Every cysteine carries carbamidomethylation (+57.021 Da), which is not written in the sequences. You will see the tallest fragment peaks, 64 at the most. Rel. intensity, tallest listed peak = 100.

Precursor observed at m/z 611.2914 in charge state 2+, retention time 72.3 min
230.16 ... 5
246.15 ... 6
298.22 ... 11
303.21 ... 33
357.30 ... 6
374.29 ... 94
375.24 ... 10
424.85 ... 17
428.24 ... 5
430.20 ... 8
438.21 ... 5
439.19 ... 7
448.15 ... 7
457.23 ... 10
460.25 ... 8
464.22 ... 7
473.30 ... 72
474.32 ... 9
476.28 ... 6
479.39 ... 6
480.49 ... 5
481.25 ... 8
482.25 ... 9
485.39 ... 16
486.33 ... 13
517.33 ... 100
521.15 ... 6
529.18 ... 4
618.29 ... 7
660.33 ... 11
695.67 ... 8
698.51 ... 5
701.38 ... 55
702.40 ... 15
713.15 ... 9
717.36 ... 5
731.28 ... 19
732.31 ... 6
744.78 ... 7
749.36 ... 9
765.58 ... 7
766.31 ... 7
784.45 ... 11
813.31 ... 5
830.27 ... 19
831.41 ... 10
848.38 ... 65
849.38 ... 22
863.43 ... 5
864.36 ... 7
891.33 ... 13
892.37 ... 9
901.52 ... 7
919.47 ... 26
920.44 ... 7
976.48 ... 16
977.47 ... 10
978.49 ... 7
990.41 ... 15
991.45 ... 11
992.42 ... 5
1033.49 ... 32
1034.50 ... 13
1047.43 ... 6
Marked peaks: {"517.33": "y_11^2+", "374.29": "y_4", "473.30": "y_5", "848.38": "y_8 or b_9", "701.38": "y_7", "303.21": "y_3", "1033.49": "y_11", "919.47": "y_9 or b_10", "731.28": "b_8-18", "424.85": "y_8^2+", "976.48": "y_10 or b_11", "702.40": "y_7 isotope", "1034.50": "y_11 isotope", "375.24": "y_4 isotope", "749.36": "b_8", "474.32": "y_5 isotope", "460.25": "y_9^2+", "618.29": "b_7-18", "1047.43": "b_12", "521.15": "b_6", "357.30": "y_4-17", "732.31": "b_8-18 isotope"}
Rank 1: GMGGAM(ox)DLVAGAR (high, 99%)
Modifications: oxidation on M6
Formula: C48H84N16O17S2
Calculated mass: 1220.5642 Da
Precursor error: +3.3 ppm
Explained intensity: 64%
Bond coverage: 8 of 12

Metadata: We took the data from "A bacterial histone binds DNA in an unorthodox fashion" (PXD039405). Proteolytic enzyme: trypsin. The fragmentation method was CID. Fragments were measured at unit resolution, so match them within 0.5 m/z.